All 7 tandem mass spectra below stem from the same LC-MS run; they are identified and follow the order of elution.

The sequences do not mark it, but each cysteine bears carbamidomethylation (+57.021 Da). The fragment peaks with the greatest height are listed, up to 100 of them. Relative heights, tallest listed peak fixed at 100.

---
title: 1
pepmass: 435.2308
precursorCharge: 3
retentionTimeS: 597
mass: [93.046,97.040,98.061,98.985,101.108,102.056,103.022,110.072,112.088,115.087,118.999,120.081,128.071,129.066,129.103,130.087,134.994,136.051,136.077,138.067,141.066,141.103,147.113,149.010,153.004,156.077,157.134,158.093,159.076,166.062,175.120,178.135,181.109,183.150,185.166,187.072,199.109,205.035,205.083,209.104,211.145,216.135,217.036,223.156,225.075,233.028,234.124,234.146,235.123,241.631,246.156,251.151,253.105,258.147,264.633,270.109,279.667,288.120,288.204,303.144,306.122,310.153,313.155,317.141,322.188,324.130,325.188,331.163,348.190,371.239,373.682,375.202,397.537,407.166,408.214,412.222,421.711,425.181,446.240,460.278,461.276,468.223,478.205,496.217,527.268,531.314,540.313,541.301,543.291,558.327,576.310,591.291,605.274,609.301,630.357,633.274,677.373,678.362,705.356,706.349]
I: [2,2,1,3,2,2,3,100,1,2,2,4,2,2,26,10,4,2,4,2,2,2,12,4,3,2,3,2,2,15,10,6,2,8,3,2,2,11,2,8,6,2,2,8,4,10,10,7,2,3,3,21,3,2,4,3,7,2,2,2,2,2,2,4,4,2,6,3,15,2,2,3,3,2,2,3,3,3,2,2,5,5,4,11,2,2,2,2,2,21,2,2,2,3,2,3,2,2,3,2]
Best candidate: LHADTAHPINSK - 99%
Monoisotopic mass: 1302.6680 Da
Precursor neutral mass: 1302.671 Da
Identified fragments: immonium H = 110.072; y1-H2O = 129.103; b2 = 251.151; y5 = 558.327; y3 = 348.190; y1 = 147.113; y1-NH3 = 130.087; a2 = 223.156; internal PI-CO = 183.150; internal HA = 209.104; y2 = 234.146; y5^2 = 279.667; internal PIN = 325.188; internal PI = 211.145; y4 = 461.276; b3 = 322.188; y3-NH3 = 331.163; b6 = 609.301; y11^3 = 397.537; internal HADT = 425.181; internal PINS = 412.222; y7-NH3^2 = 375.202; internal ADT-H2O = 270.109; y6-H2O = 677.373; internal HA-CO = 181.109; internal ADT = 288.120; y5-H2O = 540.313; y2-H2O = 216.135; internal HAD = 324.130; immonium K = 101.108; y5-NH3 = 541.301; y6-NH3 = 678.362; internal AD = 187.072; internal AD-CO = 159.076; y10^2 = 527.268; b6-H2O = 591.291; b7^2 = 373.682; internal TAH = 310.153

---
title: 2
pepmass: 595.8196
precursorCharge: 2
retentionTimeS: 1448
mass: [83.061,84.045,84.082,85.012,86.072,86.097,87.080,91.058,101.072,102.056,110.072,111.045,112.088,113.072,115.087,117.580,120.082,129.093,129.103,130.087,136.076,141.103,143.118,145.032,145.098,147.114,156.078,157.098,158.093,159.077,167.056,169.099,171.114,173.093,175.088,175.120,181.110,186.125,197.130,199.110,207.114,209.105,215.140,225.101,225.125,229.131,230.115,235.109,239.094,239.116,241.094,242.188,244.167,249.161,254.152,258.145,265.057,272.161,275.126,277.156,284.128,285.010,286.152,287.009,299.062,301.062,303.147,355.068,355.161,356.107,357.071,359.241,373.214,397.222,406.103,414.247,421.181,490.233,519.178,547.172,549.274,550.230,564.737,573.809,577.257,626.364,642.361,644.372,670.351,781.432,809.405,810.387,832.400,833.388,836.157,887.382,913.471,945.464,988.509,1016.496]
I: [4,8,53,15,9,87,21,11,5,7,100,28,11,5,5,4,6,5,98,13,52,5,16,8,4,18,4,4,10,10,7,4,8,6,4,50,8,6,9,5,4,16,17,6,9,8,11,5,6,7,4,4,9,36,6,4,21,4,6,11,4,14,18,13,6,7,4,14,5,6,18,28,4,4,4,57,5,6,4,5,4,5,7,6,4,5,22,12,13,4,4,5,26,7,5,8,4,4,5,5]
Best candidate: TGAYRPADLAR - 99%
Monoisotopic mass: 1189.6204 Da
Precursor neutral mass: 1189.625 Da
Identified fragments: immonium L/I = 86.097; immonium Y = 136.076; y1 = 175.120; y3 = 359.241; b8 = 832.400; y6 = 642.361; immonium R-NH3 = 112.088; b3 = 230.115; y1-NH3 = 158.093; b2 = 159.077; y2-NH3 = 229.131; b5 = 549.274; y7-NH3 = 781.432

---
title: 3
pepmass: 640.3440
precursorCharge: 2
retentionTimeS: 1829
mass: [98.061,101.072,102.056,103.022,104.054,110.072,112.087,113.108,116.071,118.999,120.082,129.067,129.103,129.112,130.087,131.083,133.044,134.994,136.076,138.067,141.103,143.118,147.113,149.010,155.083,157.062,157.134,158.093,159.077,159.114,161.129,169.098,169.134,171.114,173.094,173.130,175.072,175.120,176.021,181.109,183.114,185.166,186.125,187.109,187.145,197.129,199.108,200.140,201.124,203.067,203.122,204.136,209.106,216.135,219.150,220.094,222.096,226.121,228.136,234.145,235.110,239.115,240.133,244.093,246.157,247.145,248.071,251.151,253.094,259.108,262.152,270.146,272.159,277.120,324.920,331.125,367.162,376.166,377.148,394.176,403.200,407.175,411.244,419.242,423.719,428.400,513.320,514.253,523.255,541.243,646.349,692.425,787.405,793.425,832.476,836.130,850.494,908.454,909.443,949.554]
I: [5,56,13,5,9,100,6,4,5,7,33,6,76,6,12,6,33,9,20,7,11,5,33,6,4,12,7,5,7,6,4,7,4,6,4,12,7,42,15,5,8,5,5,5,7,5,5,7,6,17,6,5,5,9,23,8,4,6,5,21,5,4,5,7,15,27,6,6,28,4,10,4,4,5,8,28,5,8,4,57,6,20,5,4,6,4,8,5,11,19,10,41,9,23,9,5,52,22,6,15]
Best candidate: SDQVGTPAIHVR - 98%
Monoisotopic mass: 1278.6680 Da
Precursor neutral mass: 1278.673 Da
Identified fragments: immonium H = 110.072; immonium Q = 101.072; y8 = 850.494; y1 = 175.120; y6 = 692.425; b3 = 331.125; b2 = 203.067; y9 = 949.554; y8-H2O = 832.476; a2 = 175.072; immonium R-NH3 = 112.087; y1-NH3 = 158.093; y3 = 411.244; internal PAIH = 419.242; internal TPA = 270.146

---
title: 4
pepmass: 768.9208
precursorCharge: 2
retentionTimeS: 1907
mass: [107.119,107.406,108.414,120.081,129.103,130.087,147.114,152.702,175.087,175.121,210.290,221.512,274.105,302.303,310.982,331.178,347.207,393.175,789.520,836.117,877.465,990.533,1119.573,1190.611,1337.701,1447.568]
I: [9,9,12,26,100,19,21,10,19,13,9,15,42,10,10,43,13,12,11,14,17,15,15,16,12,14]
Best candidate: AKFAEIEIESSGKK - 90%
Monoisotopic mass: 1535.8195 Da
Precursor neutral mass: 1535.827 Da
Identified fragments: y1-H2O = 129.103; immonium F = 120.081; y1 = 147.114; y1-NH3 = 130.087; y8 = 877.465; y11 = 1190.611; y10 = 1119.573; y9 = 990.533; b3 = 347.207; y12 = 1337.701

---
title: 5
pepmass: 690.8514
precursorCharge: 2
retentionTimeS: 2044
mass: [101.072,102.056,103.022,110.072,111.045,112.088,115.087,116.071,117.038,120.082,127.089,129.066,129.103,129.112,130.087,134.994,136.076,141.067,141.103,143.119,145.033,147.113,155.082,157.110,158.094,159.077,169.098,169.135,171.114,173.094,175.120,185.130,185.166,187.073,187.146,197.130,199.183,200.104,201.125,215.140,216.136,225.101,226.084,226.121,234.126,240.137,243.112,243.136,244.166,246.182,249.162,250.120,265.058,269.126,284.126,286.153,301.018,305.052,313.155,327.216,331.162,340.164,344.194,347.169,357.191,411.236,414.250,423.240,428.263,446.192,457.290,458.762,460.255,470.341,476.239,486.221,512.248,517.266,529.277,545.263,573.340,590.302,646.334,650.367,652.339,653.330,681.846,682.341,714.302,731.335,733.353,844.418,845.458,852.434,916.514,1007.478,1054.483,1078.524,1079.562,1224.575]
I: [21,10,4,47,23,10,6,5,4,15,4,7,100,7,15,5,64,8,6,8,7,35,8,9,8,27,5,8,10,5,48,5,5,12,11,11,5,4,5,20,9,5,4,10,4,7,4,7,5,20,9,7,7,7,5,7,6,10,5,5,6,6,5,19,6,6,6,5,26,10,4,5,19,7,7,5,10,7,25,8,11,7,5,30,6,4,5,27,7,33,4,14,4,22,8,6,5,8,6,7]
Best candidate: RGISDSDIYAQR - 99%
Monoisotopic mass: 1379.6793 Da
Precursor neutral mass: 1379.688 Da
Identified fragments: immonium Y = 136.076; y1 = 175.120; b7 = 731.335; y5 = 650.367; prec-NH3^2 = 682.341; b5 = 529.277; y7 = 852.434; immonium Q = 101.072; b8 = 844.418; immonium R-NH3 = 112.088; b5-NH3 = 512.248; y1-H2O = 157.110; y1-NH3 = 158.094; b10 = 1078.524; y11 = 1224.575; b7-NH3 = 714.302; a1 = 129.112; y2-NH3 = 286.153; b4 = 414.250; b9 = 1007.478; y3-NH3 = 357.191; prec-H2O^2 = 681.846; b3 = 327.216; y9 = 1054.483

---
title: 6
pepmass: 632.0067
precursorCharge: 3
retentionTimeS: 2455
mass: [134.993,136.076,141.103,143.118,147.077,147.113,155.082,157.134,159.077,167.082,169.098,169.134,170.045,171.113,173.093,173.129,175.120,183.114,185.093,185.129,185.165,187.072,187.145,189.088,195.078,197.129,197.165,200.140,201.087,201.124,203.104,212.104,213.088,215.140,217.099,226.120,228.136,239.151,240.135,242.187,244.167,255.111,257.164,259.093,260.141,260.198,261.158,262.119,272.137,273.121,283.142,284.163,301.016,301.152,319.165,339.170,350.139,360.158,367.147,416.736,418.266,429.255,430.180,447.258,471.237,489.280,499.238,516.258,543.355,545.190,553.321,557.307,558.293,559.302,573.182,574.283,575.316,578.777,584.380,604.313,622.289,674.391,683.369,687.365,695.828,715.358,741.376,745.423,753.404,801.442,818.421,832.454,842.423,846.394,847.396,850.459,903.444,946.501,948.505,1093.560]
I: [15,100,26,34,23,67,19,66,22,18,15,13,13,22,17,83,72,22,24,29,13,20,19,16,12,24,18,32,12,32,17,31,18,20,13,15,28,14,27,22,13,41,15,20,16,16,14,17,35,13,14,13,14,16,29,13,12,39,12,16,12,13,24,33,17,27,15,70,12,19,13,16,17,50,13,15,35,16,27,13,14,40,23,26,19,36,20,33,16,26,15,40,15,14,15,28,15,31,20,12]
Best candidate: KITTVEEFNSAVQKGDK - 99%
Monoisotopic mass: 1892.9844 Da
Precursor neutral mass: 1892.998 Da
Identified fragments: y1 = 147.113; internal NSA-H2O = 255.111; y6 = 674.391; y8 = 832.454; b13-H2O^2 = 715.358; y5 = 575.316; y7 = 745.423; y4 = 447.258; y9 = 946.501; y3 = 319.165; b7 = 801.442; b2 = 242.187; b8 = 948.505; y5-NH3 = 558.293; y5-H2O = 557.307; y3-H2O = 301.152; y8^2 = 416.736; internal NSA = 273.121; b5 = 543.355; y10 = 1093.560
Another precursor seems to contribute: NAREPFPNNPAEQLHR (3+), giving y1 = 175.120; b4 = 471.237; y4 = 553.321; y6 = 753.404; y7 = 850.459

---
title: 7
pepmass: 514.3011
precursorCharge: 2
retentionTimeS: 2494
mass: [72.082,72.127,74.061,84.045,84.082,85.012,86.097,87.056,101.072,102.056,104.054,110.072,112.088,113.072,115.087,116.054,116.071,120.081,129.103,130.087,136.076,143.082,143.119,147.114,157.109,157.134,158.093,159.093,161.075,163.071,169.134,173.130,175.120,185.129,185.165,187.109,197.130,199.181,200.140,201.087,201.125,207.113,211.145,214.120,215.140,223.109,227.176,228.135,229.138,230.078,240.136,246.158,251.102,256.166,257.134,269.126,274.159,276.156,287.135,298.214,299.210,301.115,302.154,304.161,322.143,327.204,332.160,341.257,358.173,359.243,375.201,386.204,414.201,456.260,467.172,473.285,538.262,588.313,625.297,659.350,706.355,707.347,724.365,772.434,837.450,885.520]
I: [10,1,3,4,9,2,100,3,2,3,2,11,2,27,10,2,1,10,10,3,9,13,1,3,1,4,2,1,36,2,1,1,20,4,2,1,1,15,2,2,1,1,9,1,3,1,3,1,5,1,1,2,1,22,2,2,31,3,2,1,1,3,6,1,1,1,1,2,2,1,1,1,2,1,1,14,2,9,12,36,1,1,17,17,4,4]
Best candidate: AALIADNIAR - 99%
Monoisotopic mass: 1026.5822 Da
Precursor neutral mass: 1026.588 Da
Identified fragments: immonium L/I = 86.097; y6 = 659.350; b3 = 256.166; y1 = 175.120; y7 = 772.434; internal LI-CO = 199.181; y4 = 473.285; b2 = 143.082; a2 = 115.087; y5 = 588.313; internal AL-CO = 157.134; y8 = 885.520; internal AL = 185.129; internal LI = 227.176; internal ADN = 301.115; immonium N = 87.056; y1-NH3 = 158.093; immonium R-NH3 = 112.088; internal IADN = 414.201; y2 = 246.158; internal NI-CO = 200.140; internal DN = 230.078; y4-NH3 = 456.260; internal NI = 228.135; y1-H2O = 157.109; y3 = 359.243; internal ALI = 298.214

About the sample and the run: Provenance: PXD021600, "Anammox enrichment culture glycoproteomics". Species in the dataset: Candidatus Kuenenia stuttgartensis and Candidatus Brocadia sapporoensis. Proteins were cut into peptides with trypsin. Tandem mass spectra were obtained on Q Exactive by means of HCD fragmentation.